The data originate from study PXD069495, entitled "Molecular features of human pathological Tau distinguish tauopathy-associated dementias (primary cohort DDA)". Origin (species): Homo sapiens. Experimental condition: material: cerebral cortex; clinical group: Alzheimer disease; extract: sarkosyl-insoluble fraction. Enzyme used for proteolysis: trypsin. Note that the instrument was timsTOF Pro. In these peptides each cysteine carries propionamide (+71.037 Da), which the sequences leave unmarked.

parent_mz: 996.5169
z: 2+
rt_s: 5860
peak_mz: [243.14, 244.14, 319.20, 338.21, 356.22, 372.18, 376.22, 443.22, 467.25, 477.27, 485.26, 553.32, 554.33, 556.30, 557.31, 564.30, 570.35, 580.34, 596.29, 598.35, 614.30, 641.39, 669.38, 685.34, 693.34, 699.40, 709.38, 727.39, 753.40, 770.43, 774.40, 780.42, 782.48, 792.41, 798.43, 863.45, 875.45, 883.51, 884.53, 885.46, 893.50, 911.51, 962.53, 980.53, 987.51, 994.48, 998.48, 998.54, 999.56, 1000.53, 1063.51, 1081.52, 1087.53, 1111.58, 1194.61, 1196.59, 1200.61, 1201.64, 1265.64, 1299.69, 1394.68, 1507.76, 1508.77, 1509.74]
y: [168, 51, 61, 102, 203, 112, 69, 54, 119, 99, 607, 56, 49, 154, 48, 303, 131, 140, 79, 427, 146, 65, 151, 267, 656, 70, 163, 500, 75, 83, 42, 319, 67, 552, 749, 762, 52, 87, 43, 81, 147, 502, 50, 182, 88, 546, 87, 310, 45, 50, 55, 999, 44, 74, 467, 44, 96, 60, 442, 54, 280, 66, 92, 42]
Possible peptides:
1. ELLELEALSMAVESTGTAK [0.99]
Chemical formula: C85H146N20O32S | Error: +3.0 ppm | Share of listed intensity explained: 86% | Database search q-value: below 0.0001 | Taxon: Homo sapiens | Order not fixed by the main ion series: E1-L2, T17-K19
Assigned peaks: 243.14 is b2, 319.20 is y3, 338.21 is b3-H2O, 356.22 is b3, 372.18 is ELE internal, 376.22 is y4, 443.22 is ELEA internal, 467.25 is b4-H2O, 477.27 is y5, 485.26 is b4, 564.30 is y6, 570.35 is a5, 580.34 is b5-H2O, 598.35 is b5, 693.34 is y7, 699.40 is a6, 709.38 is b6-H2O, 727.39 is b6, 770.43 is a7, 774.40 is y8-H2O, 780.42 is b7-H2O, 792.41 is y8, 798.43 is b7, 863.45 is y9, 875.45 is y17++, 883.51 is a8, 893.50 is b8-H2O, 911.51 is b8, 980.53 is b9-H2O, 987.51 is p-H2O++, 994.48 is y10, 998.54 is b9, 1063.51 is y11-H2O, 1081.52 is y11, 1111.58 is b10-H2O, 1194.61 is y12, 1200.61 is b11, 1265.64 is y13, 1299.69 is b12, 1394.68 is y14, 1507.76 is y15, 1508.77 is y15 13C